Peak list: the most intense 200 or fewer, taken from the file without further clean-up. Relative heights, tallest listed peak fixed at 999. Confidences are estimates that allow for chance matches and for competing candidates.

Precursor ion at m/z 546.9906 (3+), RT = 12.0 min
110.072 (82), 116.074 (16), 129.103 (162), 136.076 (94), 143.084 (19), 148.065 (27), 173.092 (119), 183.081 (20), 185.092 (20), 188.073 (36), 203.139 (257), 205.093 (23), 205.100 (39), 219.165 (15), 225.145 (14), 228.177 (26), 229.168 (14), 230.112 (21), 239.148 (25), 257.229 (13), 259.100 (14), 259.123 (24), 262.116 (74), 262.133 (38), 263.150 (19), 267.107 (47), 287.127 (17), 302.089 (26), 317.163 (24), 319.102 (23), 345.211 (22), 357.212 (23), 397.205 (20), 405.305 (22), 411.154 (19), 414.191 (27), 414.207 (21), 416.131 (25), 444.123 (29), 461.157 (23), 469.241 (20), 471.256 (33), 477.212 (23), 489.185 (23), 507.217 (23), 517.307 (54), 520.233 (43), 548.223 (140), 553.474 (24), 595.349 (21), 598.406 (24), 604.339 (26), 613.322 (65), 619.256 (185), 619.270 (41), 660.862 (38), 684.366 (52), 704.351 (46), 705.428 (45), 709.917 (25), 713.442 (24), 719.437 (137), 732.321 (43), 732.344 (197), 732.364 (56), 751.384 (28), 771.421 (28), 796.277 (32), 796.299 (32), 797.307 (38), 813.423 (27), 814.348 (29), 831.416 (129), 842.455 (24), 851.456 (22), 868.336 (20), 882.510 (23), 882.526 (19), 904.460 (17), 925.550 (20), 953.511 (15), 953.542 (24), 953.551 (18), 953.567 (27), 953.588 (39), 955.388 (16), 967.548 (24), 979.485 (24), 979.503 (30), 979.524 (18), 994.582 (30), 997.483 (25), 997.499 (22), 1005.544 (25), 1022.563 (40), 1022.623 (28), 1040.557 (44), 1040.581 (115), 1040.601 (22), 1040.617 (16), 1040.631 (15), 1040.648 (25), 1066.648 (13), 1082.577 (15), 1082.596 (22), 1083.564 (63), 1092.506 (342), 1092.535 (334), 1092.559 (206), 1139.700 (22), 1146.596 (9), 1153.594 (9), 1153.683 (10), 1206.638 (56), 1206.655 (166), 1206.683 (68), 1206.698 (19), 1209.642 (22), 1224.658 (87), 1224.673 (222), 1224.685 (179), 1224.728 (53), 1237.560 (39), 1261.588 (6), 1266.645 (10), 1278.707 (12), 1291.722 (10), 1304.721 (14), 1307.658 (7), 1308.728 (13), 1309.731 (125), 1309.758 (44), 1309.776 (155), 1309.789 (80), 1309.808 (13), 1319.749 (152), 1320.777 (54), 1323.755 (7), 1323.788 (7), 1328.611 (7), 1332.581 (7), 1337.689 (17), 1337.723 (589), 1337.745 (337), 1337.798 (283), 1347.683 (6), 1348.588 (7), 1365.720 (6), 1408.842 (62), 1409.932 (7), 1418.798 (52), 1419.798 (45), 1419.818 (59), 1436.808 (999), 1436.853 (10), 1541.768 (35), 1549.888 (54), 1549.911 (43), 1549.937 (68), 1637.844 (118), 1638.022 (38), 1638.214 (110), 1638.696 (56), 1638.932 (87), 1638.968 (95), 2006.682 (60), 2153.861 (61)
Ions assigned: 203.14 [y2 +IA] | 357.21 [b3 +VKE] | 882.51 [b7] | 953.54 [b8 +A] | 1040.58 [b9 +S] | 1224.67 [b11 +PS] | 1337.75 [b12 +I] | 1436.81 [b13 +V] | 1549.91 [b14 +I] | 1022.56 [b9-H2O] | 1206.66 [b11-H2O] | 1319.75 [b12-H2O] | 660.86 [b12-NH3²⁺] | 1418.80 [b13-H2O] | 1419.82 [b13-NH3] | 709.92 [b13-H2O²⁺] | 925.55 [a8] | 1309.76 [a12] | 1419.80 [b13-H2O 13C]
Peptide matches:
1. VKELQRQASPSIVIA - 0.99
Modifications: none; Intensity explained: 27%; Organism: Homo sapiens; Observed mass: 1637.950 Da

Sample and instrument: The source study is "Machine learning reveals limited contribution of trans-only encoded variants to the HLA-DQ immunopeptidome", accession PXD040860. In terms of species, the sample is from Homo sapiens. Prep note: protease digestion skipped. Mass spectrometer used: TripleTOF 5600.